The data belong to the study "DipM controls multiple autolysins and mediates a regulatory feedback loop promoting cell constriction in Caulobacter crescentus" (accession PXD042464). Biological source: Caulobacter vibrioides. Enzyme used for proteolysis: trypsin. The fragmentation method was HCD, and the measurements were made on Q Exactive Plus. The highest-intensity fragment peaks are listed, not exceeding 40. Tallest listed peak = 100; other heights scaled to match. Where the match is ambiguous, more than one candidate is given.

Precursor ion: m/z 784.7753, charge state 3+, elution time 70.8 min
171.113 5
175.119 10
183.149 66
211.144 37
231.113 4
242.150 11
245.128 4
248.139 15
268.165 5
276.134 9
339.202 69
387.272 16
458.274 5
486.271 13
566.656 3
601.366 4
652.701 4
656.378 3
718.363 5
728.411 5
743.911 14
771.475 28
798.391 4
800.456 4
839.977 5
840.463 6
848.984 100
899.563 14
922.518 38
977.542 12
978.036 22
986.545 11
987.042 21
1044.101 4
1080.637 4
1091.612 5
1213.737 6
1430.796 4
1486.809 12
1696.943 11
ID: AVPIQFPIGSESNLKGLVDLVR [high, 90%]
Modifications: none; Precursor error: -7.3 ppm; Matched intensity: 93%; Taxon: Caulobacter vibrioides; Neutral mass: 2351.304 Da; Stretches of unproven order: A1-V2, G9-E11, S12-L14, G16-L17, V18-D19, L20-V21
Assignments: 171.113 b2 | 175.119 y1 | 183.149 PI-CO internal | 211.144 PI internal | 242.150 IQ internal | 245.128 FP internal | 248.139 QF-CO internal | 268.165 b3 | 276.134 QF internal | 339.202 PIQ internal | 387.272 y3 | 486.271 PIQF internal | 601.366 y5 | 656.378 b6 | 743.911 y14 2+ | 771.475 y7 | 800.456 y15 2+ | 839.977 y16-H2O 2+ | 840.463 y16-NH3 2+ | 848.984 y16 2+ | 899.563 y8 | 922.518 y17 2+ | 977.542 y18-H2O 2+ | 978.036 y18-NH3 2+ | 986.545 y18 2+ | 987.042 y18 2+ isotope | 1091.612 y20 2+ | 1213.737 y11 | 1486.809 y14 | 1696.943 y16